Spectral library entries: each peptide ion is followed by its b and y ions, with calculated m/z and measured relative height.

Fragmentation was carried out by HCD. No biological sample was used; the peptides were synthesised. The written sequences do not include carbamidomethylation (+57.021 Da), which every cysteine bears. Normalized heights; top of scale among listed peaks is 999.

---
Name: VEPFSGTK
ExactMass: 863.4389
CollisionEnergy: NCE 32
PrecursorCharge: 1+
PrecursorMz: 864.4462
mzs: [229.118, 305.182, 392.214, 539.282, 617.293, 636.335, 718.341, 765.378]
intensities: [30, 70, 170, 20, 30, 999, 60, 40]
ann: ["b2", "y3", "y4", "y5", "b6", "y6", "b7", "y7"]

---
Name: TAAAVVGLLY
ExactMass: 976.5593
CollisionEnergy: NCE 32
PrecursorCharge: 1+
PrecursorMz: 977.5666
mzs: [173.092, 244.129, 295.165, 315.166, 414.235, 465.271, 513.303, 564.339, 570.325, 683.409, 796.493]
intensities: [70, 320, 150, 889, 999, 10, 300, 60, 480, 290, 40]
ann: ["b2", "b3", "y2", "b4", "b5", "y4", "b6", "y5", "b7", "b8", "b9"]

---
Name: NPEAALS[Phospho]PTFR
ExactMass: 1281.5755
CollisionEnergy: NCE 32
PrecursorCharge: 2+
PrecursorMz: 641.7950
mzs: [175.119, 212.103, 322.187, 341.146, 412.183, 483.220, 520.288, 584.774, 687.286, 800.370, 871.407, 942.444, 1071.487]
intensities: [290, 360, 100, 320, 210, 120, 999, 180, 220, 250, 240, 340, 100]
ann: ["y1", "b2", "y2", "b3", "b4", "b5", "y4", "y10^2+", "y5", "y6", "y7", "y8", "y9"]

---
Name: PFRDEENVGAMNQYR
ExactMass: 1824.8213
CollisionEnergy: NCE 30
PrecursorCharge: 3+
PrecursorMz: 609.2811
mzs: [175.119, 258.632, 323.153, 338.182, 356.166, 387.674, 401.230, 444.696, 466.241, 494.230, 516.257, 522.741, 558.259, 580.284, 645.299, 711.324, 774.342, 782.361, 791.357, 839.383, 864.892, 888.385, 938.451, 987.453, 1044.474, 1115.512]
intensities: [60, 20, 20, 50, 50, 90, 20, 509, 60, 60, 40, 60, 20, 320, 50, 310, 160, 220, 50, 999, 20, 609, 70, 60, 60, 60]
ann: ["y1", "b4^2+", "b5^2+", "y2", "y5^2+", "b6^2+", "b3", "b7^2+", "y3", "b8^2+", "b4", "b9^2+", "b10^2+", "y4", "b5", "y5", "b6", "y6", "y13^2+", "y7", "y14^2+", "b7", "y8", "b8", "b9", "b10"]

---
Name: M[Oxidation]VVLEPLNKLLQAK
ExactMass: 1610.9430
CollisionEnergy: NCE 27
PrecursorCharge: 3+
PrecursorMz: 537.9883
mzs: [147.113, 247.111, 346.180, 350.739, 407.761, 459.264, 512.829, 577.351, 588.306, 633.893, 683.427, 685.359, 700.472, 732.961, 798.443, 814.515, 912.486, 1024.651, 1153.694]
intensities: [90, 330, 280, 30, 60, 50, 729, 250, 230, 579, 999, 90, 110, 120, 20, 340, 60, 270, 60]
ann: ["y1", "b2", "b3", "y6^2+", "y7^2+", "b4", "y9^2+", "y10^2+", "b5", "y11^2+", "y12^2+", "b6", "y6", "y13^2+", "b7", "y7", "b8", "y9", "y10"]

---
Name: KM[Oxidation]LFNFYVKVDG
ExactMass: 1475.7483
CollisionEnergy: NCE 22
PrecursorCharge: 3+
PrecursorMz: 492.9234
mzs: [191.066, 259.153, 268.649, 290.135, 325.670, 340.684, 389.222, 399.204, 414.219, 418.230, 480.736, 517.298, 536.290, 643.852, 650.333, 680.361, 701.365, 797.401, 827.430, 960.465, 1059.533]
intensities: [40, 50, 10, 10, 100, 120, 80, 110, 90, 240, 30, 999, 120, 40, 609, 649, 60, 500, 120, 50, 20]
ann: ["y2", "y5^2+", "b4^2+", "y3", "b5^2+", "y6^2+", "b3", "b6^2+", "y7^2+", "y4", "b7^2+", "y5", "b4", "b10^2+", "b5", "y6", "b11^2+", "b6", "y7", "b7", "b8"]

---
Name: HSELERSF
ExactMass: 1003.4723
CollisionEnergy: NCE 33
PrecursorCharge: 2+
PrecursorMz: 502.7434
mzs: [166.086, 225.098, 253.118, 354.141, 376.688, 409.219, 420.204, 467.225, 538.262, 596.267, 651.346, 780.389, 867.421]
intensities: [30, 220, 30, 40, 40, 50, 110, 10, 50, 20, 150, 340, 999]
ann: ["y1", "b2", "y2", "b3", "b6^2+", "y3", "b7^2+", "b4", "y4", "b5", "y5", "y6", "y7"]

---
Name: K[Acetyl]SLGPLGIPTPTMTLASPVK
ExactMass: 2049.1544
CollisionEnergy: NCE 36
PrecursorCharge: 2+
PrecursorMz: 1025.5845
mzs: [147.113, 246.181, 258.145, 343.234, 371.229, 428.250, 430.266, 501.303, 522.792, 525.303, 614.387, 638.387, 695.409, 715.435, 808.493, 846.475, 1044.576, 1145.623, 1242.676, 1355.760, 1412.782, 1525.866, 1622.919, 1679.940]
intensities: [60, 10, 200, 220, 150, 90, 230, 120, 30, 50, 110, 60, 50, 120, 20, 60, 350, 60, 999, 70, 100, 10, 50, 20]
ann: ["y1", "y2", "b2", "y3", "b3", "b4", "y4", "y5", "y10^2+", "b5", "y6", "b6", "b7", "y7", "b8", "y8", "y10", "y11", "y12", "y13", "y14", "y15", "y16", "y17"]

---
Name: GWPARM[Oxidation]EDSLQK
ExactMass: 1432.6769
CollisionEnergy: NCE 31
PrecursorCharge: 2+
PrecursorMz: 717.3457
mzs: [147.113, 244.108, 275.171, 388.255, 475.287, 595.795, 959.404, 1046.436, 1159.520, 1190.583, 1287.579]
intensities: [666, 583, 500, 83, 666, 999, 666, 250, 666, 333, 333]
ann: ["y1", "b2", "y2", "y3", "y4", "y10^2+", "b8", "b9", "b10", "y10", "b11"]

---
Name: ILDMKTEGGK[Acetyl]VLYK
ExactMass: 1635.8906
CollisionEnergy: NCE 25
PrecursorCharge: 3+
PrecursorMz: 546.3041
mzs: [147.113, 227.175, 310.176, 342.202, 423.260, 522.329, 582.835, 648.355, 705.869, 762.411, 806.477, 935.520, 1036.567]
intensities: [10, 100, 20, 10, 10, 10, 50, 130, 999, 490, 30, 20, 50]
ann: ["y1", "b2", "y2", "b3", "y3", "y4", "y10^2+", "y11^2+", "y12^2+", "y13^2+", "y7", "y8", "y9"]

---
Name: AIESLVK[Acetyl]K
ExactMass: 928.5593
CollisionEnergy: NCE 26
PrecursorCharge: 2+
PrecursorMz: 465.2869
mzs: [147.113, 185.128, 265.189, 314.171, 317.218, 373.226, 401.203, 416.287, 429.768, 529.371, 616.403, 745.445, 858.529]
intensities: [50, 380, 10, 50, 190, 10, 20, 140, 30, 70, 350, 999, 20]
ann: ["y1", "b2", "y4^2+", "b3", "y2", "y6^2+", "b4", "y3", "y7^2+", "y4", "y5", "y6", "y7"]

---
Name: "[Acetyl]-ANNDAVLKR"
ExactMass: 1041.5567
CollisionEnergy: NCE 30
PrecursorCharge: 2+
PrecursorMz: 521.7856
mzs: [175.119, 228.098, 258.187, 293.705, 303.214, 342.141, 351.219, 408.240, 416.298, 457.168, 465.262, 515.366, 528.205, 586.404, 627.273, 701.430, 815.473, 929.516]
intensities: [879, 400, 20, 150, 400, 120, 100, 490, 849, 390, 999, 619, 310, 949, 60, 619, 400, 120]
ann: ["y1", "b2", "y4^2+", "y5^2+", "y2", "b3", "y6^2+", "y7^2+", "y3", "b4", "y8^2+", "y4", "b5", "y5", "b6", "y6", "y7", "y8"]

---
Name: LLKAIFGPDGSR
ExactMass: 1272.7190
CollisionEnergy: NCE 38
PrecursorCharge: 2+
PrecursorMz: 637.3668
mzs: [175.119, 227.175, 262.151, 319.172, 355.270, 426.307, 434.199, 524.283, 531.252, 539.392, 580.825, 588.274, 686.460, 735.342, 848.426, 919.463, 1047.558, 1160.642]
intensities: [140, 100, 10, 899, 60, 450, 20, 170, 160, 60, 20, 569, 10, 999, 649, 949, 290, 20]
ann: ["y1", "b2", "y2", "y3", "b3", "b4", "y4", "y10^2+", "y5", "b5", "y11^2+", "y6", "b6", "y7", "y8", "y9", "y10", "y11"]